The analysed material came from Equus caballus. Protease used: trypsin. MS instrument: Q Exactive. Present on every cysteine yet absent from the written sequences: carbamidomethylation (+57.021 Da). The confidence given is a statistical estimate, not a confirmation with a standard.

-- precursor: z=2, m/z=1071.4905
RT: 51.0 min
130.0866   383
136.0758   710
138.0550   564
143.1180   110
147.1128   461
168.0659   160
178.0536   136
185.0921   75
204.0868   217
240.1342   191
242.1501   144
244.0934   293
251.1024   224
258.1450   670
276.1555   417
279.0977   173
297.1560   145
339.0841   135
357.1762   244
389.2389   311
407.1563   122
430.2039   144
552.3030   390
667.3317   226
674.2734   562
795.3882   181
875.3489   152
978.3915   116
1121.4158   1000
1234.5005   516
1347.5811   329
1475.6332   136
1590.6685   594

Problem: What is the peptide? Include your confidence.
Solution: {"SARDEDSNMDLLQDYLEK": 0.99}

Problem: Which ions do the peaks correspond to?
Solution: 147.1128 (y1) | 276.1555 (y2) | 389.2389 (y3) | 552.3030 (y4) | 667.3317 (y5) | 795.3882 (y6) | 430.2039 (b4) | 674.2734 (b6) | 875.3489 (b8) | 1121.4158 (b10) | 1234.5005 (b11) | 1347.5811 (b12) | 1475.6332 (b13) | 1590.6685 (b14) | 130.0866 (y1-NH3) | 258.1450 (y2-H2O) | 242.1501 (internal-LQ) | 244.0934 (internal-QD) | 251.1024 (internal-DY-CO) | 279.0977 (internal-DY) | 357.1762 (internal-LQD) | 407.1563 (internal-QDY) | 136.0758 (Imm-Y)

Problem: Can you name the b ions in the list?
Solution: b4, b6, b8, b10, b11, b12, b13 and b14.

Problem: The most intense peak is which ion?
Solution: That's b10 at m/z 1121.4158, in other words the first 10 residues (SARDEDSNMD), charge 1+.

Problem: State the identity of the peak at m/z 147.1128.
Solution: At m/z 147.1128 the ion is y1, which denotes the last residue (K), charge 1+.

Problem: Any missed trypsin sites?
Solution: Cleavage was missed after R3, for a total of 1.